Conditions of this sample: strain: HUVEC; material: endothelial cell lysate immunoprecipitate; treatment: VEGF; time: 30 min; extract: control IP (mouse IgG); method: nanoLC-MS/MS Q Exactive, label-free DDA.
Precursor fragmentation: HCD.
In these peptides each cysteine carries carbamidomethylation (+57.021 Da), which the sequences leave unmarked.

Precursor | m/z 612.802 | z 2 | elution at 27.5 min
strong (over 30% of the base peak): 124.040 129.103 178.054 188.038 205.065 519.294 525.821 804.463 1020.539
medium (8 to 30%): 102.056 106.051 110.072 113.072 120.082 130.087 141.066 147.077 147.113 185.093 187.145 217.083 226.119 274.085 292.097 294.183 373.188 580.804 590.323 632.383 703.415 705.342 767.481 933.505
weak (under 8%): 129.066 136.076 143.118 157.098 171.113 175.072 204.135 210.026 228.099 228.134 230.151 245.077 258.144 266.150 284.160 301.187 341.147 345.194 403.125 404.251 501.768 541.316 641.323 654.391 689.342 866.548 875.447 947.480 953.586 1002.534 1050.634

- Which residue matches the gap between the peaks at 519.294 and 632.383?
  The spacing of 113.089 matches leucine or isoleucine (L/I), whose residue mass is 113.084.

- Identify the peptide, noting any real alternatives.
  GM(+15.99)SETALPGAFK
Confidence: 99%
Could also be: none

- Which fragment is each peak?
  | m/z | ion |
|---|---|
| 147.11 | y1 |
| 294.18 | y2 |
| 519.29 | y5 |
| 632.38 | y6 |
| 703.42 | y7 |
| 804.46 | y8 |
| 933.51 | y9 |
| 1020.54 | y10 |
| 205.07 | b2 |
| 292.10 | b3 |
| 129.10 | y1-H2O |
| 130.09 | y1-NH3 |
| 1002.53 | y10-H2O |
| 501.77 | y10-H2O++ |
| 141.07 | b2-CH4SO |
| 228.10 | b3-CH4SO |
| 274.09 | b3-H2O |
| 403.13 | b4-H2O |
| 580.80 | parent-CH4SO++ |
| 226.12 | int PGA |
| 373.19 | int PGAF |
| 102.06 | imm. E |
| 120.08 | imm. F |

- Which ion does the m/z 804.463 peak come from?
  That peak, m/z 804.463, is y8: the last 8 residues (TALPGAFK), charge 1+.